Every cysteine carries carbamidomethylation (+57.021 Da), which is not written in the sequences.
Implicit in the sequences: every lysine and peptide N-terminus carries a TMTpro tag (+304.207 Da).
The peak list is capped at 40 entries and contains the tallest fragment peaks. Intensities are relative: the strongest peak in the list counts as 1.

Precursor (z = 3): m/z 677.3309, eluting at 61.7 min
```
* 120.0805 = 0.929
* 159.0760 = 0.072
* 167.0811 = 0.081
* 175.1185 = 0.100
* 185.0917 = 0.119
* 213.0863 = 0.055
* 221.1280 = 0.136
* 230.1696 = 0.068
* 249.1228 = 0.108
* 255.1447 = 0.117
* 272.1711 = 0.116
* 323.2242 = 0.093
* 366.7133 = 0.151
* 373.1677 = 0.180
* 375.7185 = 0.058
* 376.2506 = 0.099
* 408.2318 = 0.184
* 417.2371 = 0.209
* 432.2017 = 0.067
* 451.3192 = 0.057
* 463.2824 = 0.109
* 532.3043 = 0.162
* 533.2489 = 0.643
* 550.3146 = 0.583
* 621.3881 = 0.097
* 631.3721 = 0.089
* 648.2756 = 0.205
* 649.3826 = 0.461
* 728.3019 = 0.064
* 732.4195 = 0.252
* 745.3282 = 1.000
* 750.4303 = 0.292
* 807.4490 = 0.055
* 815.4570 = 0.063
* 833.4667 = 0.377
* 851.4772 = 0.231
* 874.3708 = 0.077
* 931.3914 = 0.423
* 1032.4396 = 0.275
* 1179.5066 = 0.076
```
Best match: ASSVTTFTGEPN(deam)TCPR 99%
PTMs: deamidation on N12
Molecular formula: C79[13C]7H137N21[15N]2O31S
Calculated monoisotopic mass: 2028.9747 Da
Precursor error: -1.9 ppm
Protein: Cysteine-rich protein 2 (CRIP2, P52943)
Species: Homo sapiens
Observed mass: 2028.971 Da
Stretches of unproven order: none
Matched peaks:
mz,ion
120.08,imm. F
159.08,internal-TG
175.12,y1+
185.09,internal-PN(deam)-CO
213.09,internal-PN(deam)
221.13,internal-TF-CO
249.12,internal-TF
255.14,y2-NH3+
272.17,y2+
373.17,y6++
376.25,b1+
432.20,y3+
463.28,b2+
532.30,b3-H2O+
533.25,y4+
550.31,b3+
621.39,a4+
631.37,b4-H2O+
648.28,y5+
649.38,b4+
728.30,y6-NH3+
732.42,b5-H2O+
745.33,y6+
750.43,b5+
833.47,b6-H2O+
851.48,b6+
874.37,y7+
931.39,y8+
1032.44,y9+
1179.51,y10+

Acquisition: The sample derives from Homo sapiens. The digestion used trypsin. Data were collected with HCD fragmentation on Orbitrap Exploris 480.